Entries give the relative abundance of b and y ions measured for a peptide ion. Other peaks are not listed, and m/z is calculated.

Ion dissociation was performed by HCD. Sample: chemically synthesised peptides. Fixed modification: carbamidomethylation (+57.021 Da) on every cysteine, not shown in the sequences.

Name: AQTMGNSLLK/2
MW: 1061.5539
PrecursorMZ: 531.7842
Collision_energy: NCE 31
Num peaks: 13
147.113 9 y1
200.103 42 b2
260.197 6 y2
301.151 11 b3
373.281 3 y3
381.713 2 y7 2+
432.236 1 y8 2+
460.313 4 y4
496.266 1 y9 2+
574.356 3 y5
631.377 33 y6
762.418 29 y7
863.466 100 y8

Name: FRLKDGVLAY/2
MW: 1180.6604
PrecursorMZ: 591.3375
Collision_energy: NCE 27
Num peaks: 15
182.081 38 y1
253.118 50 y2
304.177 8 b2
366.202 12 y3
408.740 19 b7 2+
417.261 4 b3
465.282 71 b8 2+
500.801 100 b9 2+
545.356 17 b4
660.383 23 b5
717.404 5 b6
816.473 59 b7
878.498 5 y8
929.557 55 b8
1000.594 19 b9

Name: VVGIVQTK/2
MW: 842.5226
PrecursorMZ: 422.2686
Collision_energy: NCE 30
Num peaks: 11
147.113 9 y1
199.144 24 b2
248.160 14 y2
256.166 6 b3
369.250 1 b4
372.734 1 y7 2+
376.219 13 y3
475.287 23 y4
588.372 4 y5
645.393 100 y6
744.461 18 y7

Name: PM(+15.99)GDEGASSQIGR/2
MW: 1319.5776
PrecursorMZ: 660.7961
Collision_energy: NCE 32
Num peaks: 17
175.119 9 y1
232.140 23 y2
245.095 49 b2
302.117 7 b3
345.224 11 y3
417.144 25 b4
473.283 9 y4
546.186 13 b5
560.315 9 y5
612.270 14 y12 2+
647.347 29 y6
718.384 17 y7
775.406 58 y8
904.448 35 y9
1019.475 17 y10
1076.497 100 y11
1223.532 16 y12

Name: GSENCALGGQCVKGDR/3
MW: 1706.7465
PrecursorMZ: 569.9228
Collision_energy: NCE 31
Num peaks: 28
145.061 5 b2
175.119 8 y1
238.135 1 y4 2+
274.103 2 b3
290.146 1 y2
347.167 13 y3
367.684 3 y6 2+
388.146 5 b4
431.714 2 y7 2+
460.224 15 y8 2+
475.262 11 y4
488.735 100 y9 2+
545.277 63 y10 2+
548.177 4 b5
574.331 5 y5
580.796 54 y11 2+
619.214 1 b6
660.811 28 y12 2+
709.811 5 b14 2+
717.832 21 y13 2+
732.298 1 b7
734.361 10 y6
782.354 6 y14 2+
862.420 2 y7
919.441 5 y8
976.463 21 y9
1089.547 6 y10
1160.584 3 y11

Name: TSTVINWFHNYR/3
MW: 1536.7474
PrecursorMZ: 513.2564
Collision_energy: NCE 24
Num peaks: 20
175.119 2 y1
189.087 26 b2
290.135 2 b3
295.146 1 y4 2+
338.182 1 y2
368.680 3 y5 2+
389.203 2 b4
452.225 5 y3
461.720 6 y6 2+
502.287 1 b5
518.741 28 y7 2+
575.283 87 y8 2+
589.284 11 y4
624.817 56 y9 2+
675.341 100 y10 2+
718.857 27 y11 2+
736.353 12 y5
922.432 6 y6
1036.475 10 y7
1149.559 4 y8

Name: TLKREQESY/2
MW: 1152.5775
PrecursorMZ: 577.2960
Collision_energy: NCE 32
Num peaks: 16
182.081 49 y1
215.139 29 b2
269.113 47 y2
378.722 7 b6 2+
443.243 28 b7 2+
470.230 33 y7 2+
486.759 51 b8 2+
499.335 7 b4
526.772 23 y8 2+
628.378 12 b5
756.436 26 b6
811.358 30 y6
885.479 46 b7
939.453 100 y7
972.511 13 b8
1052.537 7 y8

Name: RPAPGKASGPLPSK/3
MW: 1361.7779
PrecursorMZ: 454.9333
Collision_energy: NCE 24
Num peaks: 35
147.113 25 y1
234.145 14 y2
254.161 24 b2
271.171 10 y5 2+
299.682 7 y6 2+
304.187 14 b6 2+
325.198 41 b3
331.198 100 y3
339.706 71 b7 2+
343.198 5 y7 2+
378.716 12 y8 2+
383.222 28 b8 2+
411.733 20 b9 2+
422.251 3 b4
442.764 7 y9 2+
444.282 4 y4
460.259 3 b10 2+
479.272 67 b5
516.801 82 b11 2+
519.801 11 y11 2+
541.334 30 y5
555.319 3 y12 2+
565.327 12 b12 2+
598.356 50 y6
603.846 15 y13 2+
607.367 52 b6
608.844 51 b13 2+
678.405 8 b7
685.388 98 y7
756.425 71 y8
765.437 1 b8
822.458 3 b9
941.541 2 y10
1032.595 1 b11
1038.594 1 y11

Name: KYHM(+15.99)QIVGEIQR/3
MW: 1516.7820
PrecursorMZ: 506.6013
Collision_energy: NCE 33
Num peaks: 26
175.119 11 y1
208.634 1 y3 2+
215.116 1 b3 2+
288.634 4 b4 2+
292.166 1 b2
303.178 5 y2
351.201 2 y6 2+
352.663 18 b5 2+
409.205 19 b6 2+
416.262 15 y3
429.224 5 b3
458.739 4 b7 2+
487.250 1 b8 2+
545.304 8 y4
551.771 1 b9 2+
576.260 3 b4
602.326 100 y5
613.819 2 y10 2+
695.351 2 y11 2+
701.394 57 y6
704.318 11 b5
814.478 9 y7
817.403 5 b6
942.537 2 y8
1089.572 1 y9
1102.535 1 b9

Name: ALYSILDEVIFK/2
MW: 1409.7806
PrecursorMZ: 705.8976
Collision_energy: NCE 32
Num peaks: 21
147.113 14 y1
185.128 68 b2
294.181 45 y2
348.192 18 b3
407.265 35 y3
432.247 1 y7 2+
435.224 19 b4
488.789 2 y8 2+
506.334 19 y4
548.308 3 b5
613.837 1 y10 2+
635.376 22 y5
661.392 1 b6
750.403 53 y6
776.419 1 b7
863.487 100 y7
905.461 1 b8
976.571 37 y8
1004.530 1 b9
1063.603 68 y9
1226.667 34 y10

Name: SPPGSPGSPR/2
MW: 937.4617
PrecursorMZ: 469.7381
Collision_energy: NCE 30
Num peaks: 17
175.119 1 y1
185.092 25 b2
257.143 1 y5 2+
272.172 1 y2
282.145 2 b3
300.659 1 y6 2+
339.166 2 b4
359.204 1 y3
377.696 16 y8 2+
416.225 1 y4
426.222 33 y9 2+
513.278 15 y5
580.273 1 b7
600.310 4 y6
657.331 14 y7
754.384 100 y8
851.437 1 y9

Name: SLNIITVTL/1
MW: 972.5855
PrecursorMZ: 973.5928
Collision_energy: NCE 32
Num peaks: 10
201.123 20 b2
233.150 7 y2
315.166 100 b3
332.218 1 y3
428.250 58 b4
541.334 7 b5
546.350 1 y5
642.382 6 b6
741.451 2 b7
842.498 1 b8